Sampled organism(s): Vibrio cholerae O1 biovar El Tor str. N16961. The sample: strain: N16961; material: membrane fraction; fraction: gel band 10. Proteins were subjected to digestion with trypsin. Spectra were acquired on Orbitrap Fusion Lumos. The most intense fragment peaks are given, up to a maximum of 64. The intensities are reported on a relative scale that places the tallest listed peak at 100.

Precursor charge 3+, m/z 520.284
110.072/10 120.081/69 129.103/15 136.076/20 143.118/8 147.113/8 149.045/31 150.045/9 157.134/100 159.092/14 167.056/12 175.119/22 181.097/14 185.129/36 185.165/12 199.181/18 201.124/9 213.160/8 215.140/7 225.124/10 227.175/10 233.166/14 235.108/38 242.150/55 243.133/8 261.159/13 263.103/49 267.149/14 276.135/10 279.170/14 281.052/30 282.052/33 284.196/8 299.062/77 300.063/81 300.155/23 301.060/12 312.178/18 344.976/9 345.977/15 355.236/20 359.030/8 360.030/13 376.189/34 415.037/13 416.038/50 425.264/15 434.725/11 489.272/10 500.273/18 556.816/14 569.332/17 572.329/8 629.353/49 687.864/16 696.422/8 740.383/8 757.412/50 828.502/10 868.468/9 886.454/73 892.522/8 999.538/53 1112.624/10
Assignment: ALDFLLEQGFIHR (99%)
Molecular formula: C73H111N19O19
Cleavages seen: 11 of 12
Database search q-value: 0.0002
From protein: Ferric uptake regulation protein (zur, A0A1V9M5Z0)
Species: Vibrio cholerae
Annotation:
110.072/10 [imm. H] 120.081/69 [imm. F] 129.103/15 [n/a] 136.076/20 [n/a] 143.118/8 [n/a] 147.113/8 [n/a] 149.045/31 [n/a] 150.045/9 [n/a] 157.134/100 [a2] 159.092/14 [n/a] 167.056/12 [n/a] 175.119/22 [y1] 181.097/14 [n/a] 185.129/36 [b2] 185.165/12 [n/a] 199.181/18 [LL-CO internal] 201.124/9 [n/a] 213.160/8 [n/a] 215.140/7 [LE-CO internal] 225.124/10 [LE-H2O internal] 227.175/10 [LL internal] 233.166/14 [FL-CO internal] 235.108/38 [DF-CO internal] 242.150/55 [n/a] 243.133/8 [LE internal] 261.159/13 [FL internal] 263.103/49 [DF internal] 267.149/14 [n/a] 276.135/10 [n/a] 279.170/14 [n/a] 281.052/30 [n/a] 282.052/33 [n/a] 284.196/8 [n/a] 299.062/77 [n/a] 300.063/81 [n/a] 300.155/23 [b3] 301.060/12 [n/a] 312.178/18 [y2] 344.976/9 [n/a] 345.977/15 [n/a] 355.236/20 [n/a] 359.030/8 [n/a] 360.030/13 [n/a] 376.189/34 [LDF internal] 415.037/13 [n/a] 416.038/50 [n/a] 425.264/15 [y3] 434.725/11 [y7-H2O(2+)] 489.272/10 [LDFL internal] 500.273/18 [y8(2+)] 556.816/14 [y9(2+)] 569.332/17 [n/a] 572.329/8 [y4] 629.353/49 [y5] 687.864/16 [y11(2+)] 696.422/8 [n/a] 740.383/8 [y6-NH3] 757.412/50 [y6] 828.502/10 [n/a] 868.468/9 [n/a] 886.454/73 [y7] 892.522/8 [n/a] 999.538/53 [y8] 1112.624/10 [y9]